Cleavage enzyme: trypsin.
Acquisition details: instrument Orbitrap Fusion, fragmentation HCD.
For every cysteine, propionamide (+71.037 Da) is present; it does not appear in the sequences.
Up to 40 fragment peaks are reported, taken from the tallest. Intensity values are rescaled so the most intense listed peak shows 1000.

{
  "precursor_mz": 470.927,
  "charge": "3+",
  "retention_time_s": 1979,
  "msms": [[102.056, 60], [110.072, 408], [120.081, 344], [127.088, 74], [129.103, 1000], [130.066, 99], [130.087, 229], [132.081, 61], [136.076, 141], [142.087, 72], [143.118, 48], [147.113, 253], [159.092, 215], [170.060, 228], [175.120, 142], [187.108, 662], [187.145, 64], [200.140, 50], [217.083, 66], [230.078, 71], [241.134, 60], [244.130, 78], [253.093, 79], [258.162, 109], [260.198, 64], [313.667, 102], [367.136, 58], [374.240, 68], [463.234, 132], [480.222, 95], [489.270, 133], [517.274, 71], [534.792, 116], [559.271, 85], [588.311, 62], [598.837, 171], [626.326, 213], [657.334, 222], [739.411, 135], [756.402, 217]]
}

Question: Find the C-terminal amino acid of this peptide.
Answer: The residue is lysine (K).

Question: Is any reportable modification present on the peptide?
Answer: No.

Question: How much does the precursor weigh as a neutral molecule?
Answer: 1409.759 Da; that is (m/z − 1.00728) times 3.

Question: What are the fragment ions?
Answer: 147.113 y1 +K | 260.198 y2 +L | 374.240 y3 +N | 489.270 y4 +D | 626.326 y5 +H | 313.667 y5++ | 739.411 y6 +L | 534.792 y9++ +DTI | 598.837 y10++ +K | 559.271 b5 | 129.103 y1-H2O | 130.087 y1-NH3 | 187.108 a2 | 217.083 int(DT) | 230.078 int(DN) | 244.130 int(KD) | 253.093 int(HD) | 367.136 int(HDN) | 480.222 int(LHDN) | 110.072 H immonium

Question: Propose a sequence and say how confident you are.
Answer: DVKDTILHDNLK
P(correct): 0.99

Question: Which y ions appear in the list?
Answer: y1, y2, y3, y4, y5, y6, y9 and y10.